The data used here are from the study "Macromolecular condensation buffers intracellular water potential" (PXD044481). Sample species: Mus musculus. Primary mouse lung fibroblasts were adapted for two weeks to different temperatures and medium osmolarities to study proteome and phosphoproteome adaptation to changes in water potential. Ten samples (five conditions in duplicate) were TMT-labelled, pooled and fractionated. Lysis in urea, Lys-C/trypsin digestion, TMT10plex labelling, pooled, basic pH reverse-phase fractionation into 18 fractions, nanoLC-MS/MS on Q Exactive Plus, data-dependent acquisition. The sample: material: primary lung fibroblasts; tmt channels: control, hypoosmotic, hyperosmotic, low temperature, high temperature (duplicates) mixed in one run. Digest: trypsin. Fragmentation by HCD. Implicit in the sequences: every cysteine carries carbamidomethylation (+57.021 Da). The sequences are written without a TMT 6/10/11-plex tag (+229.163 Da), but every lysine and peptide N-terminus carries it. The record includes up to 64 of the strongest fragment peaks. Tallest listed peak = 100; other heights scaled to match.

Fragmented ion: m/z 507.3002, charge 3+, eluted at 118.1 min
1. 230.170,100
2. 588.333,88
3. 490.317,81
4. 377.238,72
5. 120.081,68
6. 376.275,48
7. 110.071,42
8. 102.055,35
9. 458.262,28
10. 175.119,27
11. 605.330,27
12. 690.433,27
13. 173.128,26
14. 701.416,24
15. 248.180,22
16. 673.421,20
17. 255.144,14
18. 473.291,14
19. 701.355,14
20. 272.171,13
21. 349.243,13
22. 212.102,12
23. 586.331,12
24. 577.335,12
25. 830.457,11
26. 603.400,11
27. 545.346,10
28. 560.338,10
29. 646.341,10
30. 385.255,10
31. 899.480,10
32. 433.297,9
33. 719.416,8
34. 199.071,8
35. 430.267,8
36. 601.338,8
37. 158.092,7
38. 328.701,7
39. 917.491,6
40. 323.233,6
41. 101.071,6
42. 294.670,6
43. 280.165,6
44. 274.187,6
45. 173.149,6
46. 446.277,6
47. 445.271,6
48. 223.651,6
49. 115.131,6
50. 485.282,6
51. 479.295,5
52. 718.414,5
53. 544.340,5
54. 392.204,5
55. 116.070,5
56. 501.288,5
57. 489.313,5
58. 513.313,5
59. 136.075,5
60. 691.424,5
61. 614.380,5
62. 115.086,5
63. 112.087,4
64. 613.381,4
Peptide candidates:
1) FPNLESINK (prob. 99%)
Modified residues: only the fixed ones; Monoisotopic mass: 1518.8812 Da; Error: -1.6 ppm; Intensity explained: 59%; Bonds covered: 7 of 8; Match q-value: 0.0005; Source protein: Erbin (Erbin, Q80TH2); Protein positions: 810-818; Measured neutral mass: 1518.879 Da; Order not fixed by the main ion series: P2-N3
Labelled peaks:
intact tag 230.170
b3 588.333
y2 490.317
b1 377.238
Imm-F 120.081
y1 376.275
Imm-E 102.055
y4 690.433
b4 701.416
a4 673.421
y2-NH3 473.291
a1 349.243
int(PN) 212.102
b5 830.457
y3 603.400
a3 560.338
b6-H2O 899.480
b6 917.491